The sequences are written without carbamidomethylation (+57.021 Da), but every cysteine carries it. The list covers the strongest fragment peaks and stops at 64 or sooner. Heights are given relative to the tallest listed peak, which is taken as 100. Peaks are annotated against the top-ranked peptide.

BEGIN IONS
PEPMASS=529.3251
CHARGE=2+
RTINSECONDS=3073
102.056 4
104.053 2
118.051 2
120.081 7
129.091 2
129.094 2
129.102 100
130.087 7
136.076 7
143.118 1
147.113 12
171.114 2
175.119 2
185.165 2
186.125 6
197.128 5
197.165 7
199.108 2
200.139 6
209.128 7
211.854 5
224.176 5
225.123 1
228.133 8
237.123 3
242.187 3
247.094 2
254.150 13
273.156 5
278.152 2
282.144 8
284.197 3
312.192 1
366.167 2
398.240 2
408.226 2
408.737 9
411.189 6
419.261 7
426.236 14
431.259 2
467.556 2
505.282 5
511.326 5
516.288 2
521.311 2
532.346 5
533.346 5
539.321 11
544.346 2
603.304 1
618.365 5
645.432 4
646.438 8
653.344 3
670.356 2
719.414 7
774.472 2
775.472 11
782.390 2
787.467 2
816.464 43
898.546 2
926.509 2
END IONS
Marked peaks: 129.102 = y1-H2O | 816.464 = y7 | 426.236 = PTIN internal | 147.113 = y1 | 539.321 = PTINI internal | 408.737 = y7++ | 130.087 = y1-NH3 | 719.414 = y6 | 505.282 = y4 | 224.176 = b2-H2O | 618.365 = y5 | 242.187 = b2 | 278.152 = y2 | 670.356 = PTINIM internal | 104.053 = imm(M) | 312.192 = IPT internal
Ranked matches:
#1 KIPTINIMK 0.99
Modified residues: none
Error: -0.8 ppm
Protein: PTS system, sorbitol-specific IIB N-terminal component (Glucitol) (srlEa, Q189W3)
Protein's organism: Clostridioides difficile
Measured neutral mass: 1056.636 Da
Stretches of unproven order: K1-I2, N6-I7

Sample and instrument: Organism of origin: Clostridioides difficile 630. Conditions of this sample: strain: 630; material: spores; extract: total spore proteins, urea 8 M. Enzymatic digestion was performed using trypsin. Note that the data were acquired on Q Exactive HF with HCD fragmentation.